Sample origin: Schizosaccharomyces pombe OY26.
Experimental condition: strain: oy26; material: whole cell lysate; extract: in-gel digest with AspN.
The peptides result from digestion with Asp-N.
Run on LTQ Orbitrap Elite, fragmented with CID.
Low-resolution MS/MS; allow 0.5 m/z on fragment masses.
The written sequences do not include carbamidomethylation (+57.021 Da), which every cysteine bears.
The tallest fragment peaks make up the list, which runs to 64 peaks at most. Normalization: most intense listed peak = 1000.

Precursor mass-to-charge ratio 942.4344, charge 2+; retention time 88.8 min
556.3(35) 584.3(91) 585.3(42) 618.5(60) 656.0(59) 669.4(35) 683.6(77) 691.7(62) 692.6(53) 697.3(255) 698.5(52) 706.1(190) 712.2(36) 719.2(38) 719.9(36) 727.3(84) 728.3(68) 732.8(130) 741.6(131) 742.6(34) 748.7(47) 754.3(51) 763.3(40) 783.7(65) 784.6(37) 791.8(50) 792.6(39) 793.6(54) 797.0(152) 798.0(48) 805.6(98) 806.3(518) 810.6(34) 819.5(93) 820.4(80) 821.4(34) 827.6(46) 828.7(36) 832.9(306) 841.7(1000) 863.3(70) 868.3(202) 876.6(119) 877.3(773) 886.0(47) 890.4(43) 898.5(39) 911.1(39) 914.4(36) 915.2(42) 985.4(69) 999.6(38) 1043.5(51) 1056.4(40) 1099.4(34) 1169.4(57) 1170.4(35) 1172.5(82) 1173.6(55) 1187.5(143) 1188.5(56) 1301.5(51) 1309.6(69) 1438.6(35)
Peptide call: DIAFHLGCEEHTAEAAL (confidence 0.99)
Modified residues: only the fixed ones; Molecular formula: C81H122N22O28S; Error: +1.2 ppm; Matched intensity: 60%; Backbone bonds with an ion: 12 of 16; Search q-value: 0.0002; From protein: Alcohol dehydrogenase 4 (adh4, Q09669); Position in protein: 347-363; Organism: Schizosaccharomyces pombe; Stretches of unproven order: D1-H5
Assignments:
mz,ion
841.7,b15++
877.3,b16++
806.3,b14++
697.3,b6
706.1,b12++
797.0,b14-H2O++
1187.5,y11
741.6,b13++
819.5,y15-H2O++
584.3,b5
1172.5,b10
1309.6,b11
1169.4,y11-H2O
1188.5,y11 13C
1173.6,b10 13C
754.3,b7
1043.5,b9
585.3,b5 13C
914.4,b8
669.4,a6
556.3,a5
1170.4,y11-H2O 13C